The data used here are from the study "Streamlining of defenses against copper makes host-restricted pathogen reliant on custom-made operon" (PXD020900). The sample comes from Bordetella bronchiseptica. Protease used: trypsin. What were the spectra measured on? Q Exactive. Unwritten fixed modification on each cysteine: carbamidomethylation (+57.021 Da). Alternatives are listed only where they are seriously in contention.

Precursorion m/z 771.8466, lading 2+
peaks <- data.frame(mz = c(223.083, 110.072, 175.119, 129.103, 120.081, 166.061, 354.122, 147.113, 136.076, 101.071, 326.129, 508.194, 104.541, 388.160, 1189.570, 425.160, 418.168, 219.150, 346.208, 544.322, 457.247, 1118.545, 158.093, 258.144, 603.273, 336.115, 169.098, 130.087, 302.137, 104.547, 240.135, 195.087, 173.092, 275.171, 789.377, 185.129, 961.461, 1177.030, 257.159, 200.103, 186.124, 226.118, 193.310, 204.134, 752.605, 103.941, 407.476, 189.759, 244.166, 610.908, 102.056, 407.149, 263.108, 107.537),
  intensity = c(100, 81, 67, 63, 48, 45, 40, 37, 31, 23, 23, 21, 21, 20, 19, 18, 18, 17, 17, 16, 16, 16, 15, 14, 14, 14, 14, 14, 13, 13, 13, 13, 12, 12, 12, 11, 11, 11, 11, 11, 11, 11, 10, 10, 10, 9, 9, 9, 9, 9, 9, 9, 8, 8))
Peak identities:
* 147.113 = y1 +K
* 275.171 = y2 +Q
* 346.208 = y3 +A
* 789.377 = y7
* 1189.570 = y11
* 166.061 = b1 +[Formyl]-H
* 223.083 = b2 +G
* 354.122 = b3 +M
* 425.160 = b4 +A
* 129.103 = y1-H2O
* 130.087 = y1-NH3
* 257.159 = y2-H2O
* 258.144 = y2-NH3
* 336.115 = b3-H2O
* 407.149 = b4-H2O
* 508.194 = b5-H2O
* 195.087 = a2
* 326.129 = a3
* 173.092 = internal-AT
* 200.103 = internal-AQ
* 101.071 = imm(Q)
* 102.056 = imm(E)
* 110.072 = imm(H)
Leading candidate: [Formyl]-HGMATLDAQDEAQK
Confidence in the match: fairly confident, 90%
Modified residues: formylation on the N-terminus | Molecular formula: C62H99N19O25S | Calculated monoisotopic mass: 1541.6780 Da | Intensity explained: 55% | Backbone bonds with an ion: 8 of 13 | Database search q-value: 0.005 | From protein: CobW C-terminal domain-containing protein (BB0181, A0A0H3LGM7) | Residues: 142-155 | Observed mass: 1541.679 Da | Residues the ladder does not order: T5-D7, A8-E11